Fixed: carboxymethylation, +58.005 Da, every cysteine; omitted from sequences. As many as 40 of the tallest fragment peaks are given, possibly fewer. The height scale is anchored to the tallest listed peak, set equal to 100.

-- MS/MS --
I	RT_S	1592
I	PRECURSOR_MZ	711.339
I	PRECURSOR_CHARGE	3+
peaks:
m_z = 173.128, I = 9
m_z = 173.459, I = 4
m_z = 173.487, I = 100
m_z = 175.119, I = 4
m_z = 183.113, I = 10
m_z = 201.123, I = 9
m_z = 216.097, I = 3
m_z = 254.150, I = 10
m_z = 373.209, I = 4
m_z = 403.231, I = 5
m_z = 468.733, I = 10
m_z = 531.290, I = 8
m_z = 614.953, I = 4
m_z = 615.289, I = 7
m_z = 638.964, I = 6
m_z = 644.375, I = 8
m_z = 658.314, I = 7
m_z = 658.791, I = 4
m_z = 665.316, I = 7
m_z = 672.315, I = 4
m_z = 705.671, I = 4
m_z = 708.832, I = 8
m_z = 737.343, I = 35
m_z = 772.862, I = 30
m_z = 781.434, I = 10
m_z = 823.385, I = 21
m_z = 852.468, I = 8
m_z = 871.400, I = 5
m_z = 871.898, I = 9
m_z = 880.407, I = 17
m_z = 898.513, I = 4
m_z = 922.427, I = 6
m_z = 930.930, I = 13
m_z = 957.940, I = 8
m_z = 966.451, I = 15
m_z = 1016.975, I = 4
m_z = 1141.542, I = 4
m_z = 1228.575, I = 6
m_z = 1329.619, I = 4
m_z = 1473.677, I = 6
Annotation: 175.12 is y1 +R | 403.23 is y3 +VE | 531.29 is y4 +Q | 644.38 is y5 +L | 781.43 is y6 +H | 852.47 is y7 +A | 1141.54 is y9 +CQ | 1228.58 is y10 +S | 1329.62 is y11 +T | 665.32 is y11²⁺ | 708.83 is y12²⁺ +S | 1473.68 is y13 +G | 737.34 is y13²⁺ | 772.86 is y14²⁺ +A | 823.39 is y15²⁺ +T | 880.41 is y16²⁺ +N | 930.93 is y17²⁺ +T | 966.45 is y18²⁺ +A | 1016.98 is y19²⁺ +T | 201.12 is b2 +VT | 373.21 is b4 +AT | 871.40 is y16-H2O²⁺ | 871.90 is y16-NH3²⁺ | 957.94 is y18-NH3²⁺ | 183.11 is b2-H2O | 254.15 is b3-H2O | 173.13 is a2 | 705.67 is p-NH3³⁺ | 216.10 is int(TN)
Peptide matches:
  VTATNTAGSTSCQAHLQVER: 0.99
Mods: only the fixed ones
Neutral mass: 2130.995 Da
Residues whose order the peaks leave open: C12-Q13, V18-E19

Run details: Origin (species): Sus scrofa. The sample: material: vocal fold; treatment: decellularized. The proteins had been digested by trypsin. Acquired on Orbitrap Fusion.